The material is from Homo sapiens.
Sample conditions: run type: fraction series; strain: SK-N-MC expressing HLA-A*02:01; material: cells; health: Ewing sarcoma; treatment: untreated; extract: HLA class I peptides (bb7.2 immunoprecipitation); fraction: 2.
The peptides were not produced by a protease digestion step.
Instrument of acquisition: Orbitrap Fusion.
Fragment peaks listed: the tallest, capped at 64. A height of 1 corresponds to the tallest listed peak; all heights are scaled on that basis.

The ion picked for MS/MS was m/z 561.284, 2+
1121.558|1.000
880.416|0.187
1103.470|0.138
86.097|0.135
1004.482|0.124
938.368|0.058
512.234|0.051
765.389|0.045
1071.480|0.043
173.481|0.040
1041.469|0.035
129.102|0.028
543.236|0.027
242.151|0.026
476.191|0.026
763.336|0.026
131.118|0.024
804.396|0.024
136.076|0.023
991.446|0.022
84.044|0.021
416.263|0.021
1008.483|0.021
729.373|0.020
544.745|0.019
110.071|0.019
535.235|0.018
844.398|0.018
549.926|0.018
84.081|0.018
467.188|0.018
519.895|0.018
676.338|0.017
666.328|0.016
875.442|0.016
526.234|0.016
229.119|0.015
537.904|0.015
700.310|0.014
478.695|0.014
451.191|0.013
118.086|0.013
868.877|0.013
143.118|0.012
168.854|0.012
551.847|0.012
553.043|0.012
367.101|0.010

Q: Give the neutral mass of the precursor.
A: 1120.553 Da = 2 × (m/z − 1.00728).

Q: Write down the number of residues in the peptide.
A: The peptide is 9 residues long.

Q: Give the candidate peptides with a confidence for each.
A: {"LQDYRQAEV": "99%"}

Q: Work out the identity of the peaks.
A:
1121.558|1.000 parent
880.416|0.187 y7
1103.470|0.138 ?
86.097|0.135 imm(L/I)
1004.482|0.124 b8
938.368|0.058 ?
512.234|0.051 ?
765.389|0.045 y6
1071.480|0.043 ?
173.481|0.040 ?
1041.469|0.035 ?
129.102|0.028 ?
543.236|0.027 ?
242.151|0.026 b2
476.191|0.026 ?
763.336|0.026 ?
131.118|0.024 ?
804.396|0.024 b6
136.076|0.023 imm(Y)
991.446|0.022 y8-NH3
84.044|0.021 imm(E-H2O)
416.263|0.021 ?
1008.483|0.021 y8
729.373|0.020 ?
544.745|0.019 ?
110.071|0.019 ?
535.235|0.018 ?
844.398|0.018 ?
549.926|0.018 ?
84.081|0.018 ?
467.188|0.018 ?
519.895|0.018 ?
676.338|0.017 b5
666.328|0.016 ?
875.442|0.016 b7
526.234|0.016 ?
229.119|0.015 y2-H2O
537.904|0.015 ?
700.310|0.014 ?
478.695|0.014 ?
451.191|0.013 ?
118.086|0.013 y1
868.877|0.013 ?
143.118|0.012 ?
168.854|0.012 ?
551.847|0.012 ?
553.043|0.012 ?
367.101|0.010 ?

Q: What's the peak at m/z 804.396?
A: Ion b6 is the peak at m/z 804.396: the first 6 residues (LQDYRQ), charge 1+.

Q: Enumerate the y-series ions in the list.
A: y1, y6, y7 and y8.

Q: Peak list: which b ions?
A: b2, b5, b6, b7 and b8.